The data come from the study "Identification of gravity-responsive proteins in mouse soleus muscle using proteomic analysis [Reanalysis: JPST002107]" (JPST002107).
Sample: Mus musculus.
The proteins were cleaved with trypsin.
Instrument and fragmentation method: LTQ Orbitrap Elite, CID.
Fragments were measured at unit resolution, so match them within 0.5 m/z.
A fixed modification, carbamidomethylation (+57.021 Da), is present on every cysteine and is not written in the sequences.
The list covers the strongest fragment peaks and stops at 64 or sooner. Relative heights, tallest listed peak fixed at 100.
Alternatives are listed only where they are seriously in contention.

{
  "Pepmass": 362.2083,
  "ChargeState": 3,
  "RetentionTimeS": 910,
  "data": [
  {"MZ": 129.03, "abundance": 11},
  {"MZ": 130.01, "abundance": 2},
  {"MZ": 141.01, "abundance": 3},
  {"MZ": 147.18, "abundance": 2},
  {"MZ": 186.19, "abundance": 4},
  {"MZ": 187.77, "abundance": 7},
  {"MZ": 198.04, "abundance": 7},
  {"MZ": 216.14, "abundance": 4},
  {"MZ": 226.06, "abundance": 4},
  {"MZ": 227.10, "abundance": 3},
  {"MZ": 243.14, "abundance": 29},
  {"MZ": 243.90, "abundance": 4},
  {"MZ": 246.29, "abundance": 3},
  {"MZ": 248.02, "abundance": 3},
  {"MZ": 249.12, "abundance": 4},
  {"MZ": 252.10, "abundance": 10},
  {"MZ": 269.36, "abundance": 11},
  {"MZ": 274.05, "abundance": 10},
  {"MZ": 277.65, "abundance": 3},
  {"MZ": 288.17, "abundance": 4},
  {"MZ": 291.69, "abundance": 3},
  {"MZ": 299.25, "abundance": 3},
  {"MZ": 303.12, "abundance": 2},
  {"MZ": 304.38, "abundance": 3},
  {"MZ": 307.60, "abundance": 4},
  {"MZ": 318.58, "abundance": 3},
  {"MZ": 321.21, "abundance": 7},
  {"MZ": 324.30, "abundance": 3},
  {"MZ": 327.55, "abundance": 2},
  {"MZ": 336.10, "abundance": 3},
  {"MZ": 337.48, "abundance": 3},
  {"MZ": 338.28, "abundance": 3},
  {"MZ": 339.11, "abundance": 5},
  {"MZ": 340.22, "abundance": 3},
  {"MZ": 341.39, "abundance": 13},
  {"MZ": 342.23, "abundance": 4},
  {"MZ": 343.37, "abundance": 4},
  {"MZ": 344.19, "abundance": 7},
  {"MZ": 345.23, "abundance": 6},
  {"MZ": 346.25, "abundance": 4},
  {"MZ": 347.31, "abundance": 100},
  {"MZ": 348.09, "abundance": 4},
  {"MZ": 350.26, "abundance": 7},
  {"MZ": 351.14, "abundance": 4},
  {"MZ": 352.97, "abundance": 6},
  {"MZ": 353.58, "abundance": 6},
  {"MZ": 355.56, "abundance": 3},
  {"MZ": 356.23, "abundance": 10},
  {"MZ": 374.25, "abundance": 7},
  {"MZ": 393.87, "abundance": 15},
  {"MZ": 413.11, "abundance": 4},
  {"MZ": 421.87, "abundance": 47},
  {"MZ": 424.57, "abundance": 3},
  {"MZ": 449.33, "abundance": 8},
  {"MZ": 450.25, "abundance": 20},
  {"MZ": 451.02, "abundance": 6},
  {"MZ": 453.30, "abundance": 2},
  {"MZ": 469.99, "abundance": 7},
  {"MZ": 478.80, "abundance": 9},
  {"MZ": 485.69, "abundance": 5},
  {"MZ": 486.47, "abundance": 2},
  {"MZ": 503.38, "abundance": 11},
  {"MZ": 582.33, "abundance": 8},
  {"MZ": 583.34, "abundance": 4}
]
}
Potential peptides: unknown
Precursor neutral mass: 1083.603 Da